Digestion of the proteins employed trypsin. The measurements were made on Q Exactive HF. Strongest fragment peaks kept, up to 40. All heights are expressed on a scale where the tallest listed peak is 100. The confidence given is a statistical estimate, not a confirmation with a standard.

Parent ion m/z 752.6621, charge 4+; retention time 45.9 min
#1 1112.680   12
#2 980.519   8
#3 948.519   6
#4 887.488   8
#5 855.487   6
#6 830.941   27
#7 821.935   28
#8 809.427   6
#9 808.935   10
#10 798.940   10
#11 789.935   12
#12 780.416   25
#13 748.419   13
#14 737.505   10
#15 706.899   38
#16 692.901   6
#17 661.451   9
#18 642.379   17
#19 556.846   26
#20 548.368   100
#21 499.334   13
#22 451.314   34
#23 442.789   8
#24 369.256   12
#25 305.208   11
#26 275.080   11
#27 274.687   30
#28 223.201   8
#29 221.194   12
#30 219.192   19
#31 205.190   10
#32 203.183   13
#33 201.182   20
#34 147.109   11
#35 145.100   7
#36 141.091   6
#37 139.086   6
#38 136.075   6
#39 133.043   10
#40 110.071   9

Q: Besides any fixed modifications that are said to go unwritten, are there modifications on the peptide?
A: Yes. What should be reported: an iTRAQ 8-plex tag on the N-terminus, an iTRAQ 8-plex tag on K1, oxidation on M8, carbamidomethylation on C13 and an iTRAQ 8-plex tag on K18.

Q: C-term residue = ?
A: Lysine [K].

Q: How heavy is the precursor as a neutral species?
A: 3006.619 Da, obtained as 4 × (m/z − 1.00728).

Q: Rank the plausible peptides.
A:
1) (+304.21)-K(+304.21)FLDGNEM(+15.99)TLADC(+57.02)NLLPK(+304.21)	0.99

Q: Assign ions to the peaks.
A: 133.043 [immonium C(cam)], 274.687 [y2^2+], 275.080 [int. C(+57.02)N], 369.256 [b1^2+], 442.789 [b2^2+], 451.314 [y1], 499.334 [b3^2+], 548.368 [y2], 556.846 [b4^2+], 642.379 [b6^2+], 661.451 [y3], 706.899 [b7^2+], 737.505 [b1], 780.416 [b8^2+], 821.935 [b9-H2O^2+], 830.941 [b9^2+], 887.488 [b10^2+], 980.519 [b12^2+], 1112.680 [b4]